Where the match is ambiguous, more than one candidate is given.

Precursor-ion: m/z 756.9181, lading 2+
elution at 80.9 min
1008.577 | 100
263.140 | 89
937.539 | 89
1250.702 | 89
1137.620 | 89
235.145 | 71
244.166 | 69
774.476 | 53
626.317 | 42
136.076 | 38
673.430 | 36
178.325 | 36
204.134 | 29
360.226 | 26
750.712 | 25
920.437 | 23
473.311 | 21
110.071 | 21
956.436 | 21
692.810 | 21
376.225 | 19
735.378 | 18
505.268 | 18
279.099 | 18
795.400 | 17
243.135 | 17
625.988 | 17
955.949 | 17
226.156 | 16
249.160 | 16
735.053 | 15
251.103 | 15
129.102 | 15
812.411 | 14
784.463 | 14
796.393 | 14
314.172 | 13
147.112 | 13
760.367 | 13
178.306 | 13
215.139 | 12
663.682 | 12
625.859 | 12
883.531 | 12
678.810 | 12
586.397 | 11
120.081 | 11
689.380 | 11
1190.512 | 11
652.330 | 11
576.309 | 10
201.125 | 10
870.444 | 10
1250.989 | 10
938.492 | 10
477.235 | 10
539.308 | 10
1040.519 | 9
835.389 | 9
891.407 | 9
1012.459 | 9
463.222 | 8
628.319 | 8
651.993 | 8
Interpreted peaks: 147.112 -> y1, 204.134 -> y2, 360.226 -> y4, 473.311 -> y5, 586.397 -> y6, 673.430 -> y7, 774.476 -> y8, 937.539 -> y9, 1008.577 -> y10, 1137.620 -> y11, 1250.702 -> y12, 625.859 -> y12²⁺, 263.140 -> b2, 376.225 -> b3, 505.268 -> b4, 576.309 -> b5, 129.102 -> y1-H2O, 235.145 -> a2, 201.125 -> internal-SI, 215.139 -> internal-LE-CO, 243.135 -> internal-LE, 314.172 -> internal-LEA, 477.235 -> internal-YLEA, 136.076 -> immonium Y
Peptide call: VYLEAYTSILGVGK
Chance of being right: 99%
Next best: none in contention
Chemical formula: C71H113N15O21 | Calculated mass: 1511.8235 Da | Matched intensity: 58% | Backbone bonds with an ion: 11 of 13 | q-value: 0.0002 | Residues the ladder does not order: V1-Y2, G11-V12

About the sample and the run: Species in the dataset: Yarrowia lipolytica and Rhodotorula toruloides. The sample: strain: IFO0880; material: cells; method: label-free data-dependent acquisition, Orbitrap Fusion Lumos. Proteolytic enzyme: trypsin. Frag. method: HCD.